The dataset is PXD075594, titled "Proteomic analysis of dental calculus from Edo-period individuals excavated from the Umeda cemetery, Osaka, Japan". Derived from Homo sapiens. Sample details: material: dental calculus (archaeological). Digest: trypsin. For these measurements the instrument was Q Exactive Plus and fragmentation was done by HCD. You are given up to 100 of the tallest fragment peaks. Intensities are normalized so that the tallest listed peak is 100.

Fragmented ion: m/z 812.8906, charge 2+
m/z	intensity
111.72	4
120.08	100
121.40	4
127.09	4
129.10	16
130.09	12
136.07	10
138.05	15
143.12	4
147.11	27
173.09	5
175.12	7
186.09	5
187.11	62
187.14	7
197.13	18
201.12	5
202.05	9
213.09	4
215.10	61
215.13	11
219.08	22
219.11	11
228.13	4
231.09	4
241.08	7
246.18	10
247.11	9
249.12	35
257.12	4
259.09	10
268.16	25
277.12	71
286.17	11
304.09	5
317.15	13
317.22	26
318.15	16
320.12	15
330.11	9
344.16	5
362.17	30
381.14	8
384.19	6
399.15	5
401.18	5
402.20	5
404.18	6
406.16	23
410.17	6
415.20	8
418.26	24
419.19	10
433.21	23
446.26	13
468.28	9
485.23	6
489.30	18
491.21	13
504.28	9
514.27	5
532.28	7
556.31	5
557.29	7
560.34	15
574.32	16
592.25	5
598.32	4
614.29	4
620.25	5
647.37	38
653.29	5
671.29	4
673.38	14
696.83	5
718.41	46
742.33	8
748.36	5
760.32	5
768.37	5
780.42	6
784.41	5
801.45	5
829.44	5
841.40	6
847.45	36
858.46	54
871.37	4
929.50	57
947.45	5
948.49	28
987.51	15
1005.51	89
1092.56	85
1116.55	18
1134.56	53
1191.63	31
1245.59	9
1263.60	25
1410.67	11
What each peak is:
ion	m/z
y1	147.11
y2	246.18
y3	317.22
y4	418.26
y5	489.30
y6	560.34
y7	647.37
y8	718.41
y9	847.45
y10	948.49
y11	1005.51
y12	1134.56
y13	1263.60
y14	1410.67
b2	215.10
b3	362.17
b4	491.21
b5	620.25
y1-H2O	129.10
y1-NH3	130.09
y9-H2O	829.44
y11-H2O	987.51
y12-H2O	1116.55
y13-H2O	1245.59
y14-H2O++	696.83
b3-H2O	344.16
a2	187.11
internal AT	173.09
internal TE-H2O	213.09
internal TE	231.09
internal EE-H2O	241.08
internal FE-CO	249.12
internal EE	259.09
internal FE	277.12
internal FEE	406.16
imm. F	120.08
Ranked matches:
* DVFEEGTEASAATAVK	very high
Elemental formula: C69H109N17O28; Explained intensity: 57%; Cleavages seen: 14 of 15; From protein: Alpha-1-antichymotrypsin (SERPINA3, P01011); Location: 364-379; Measured neutral mass: 1623.767 Da; Peptide ends: one end was not made by the enzyme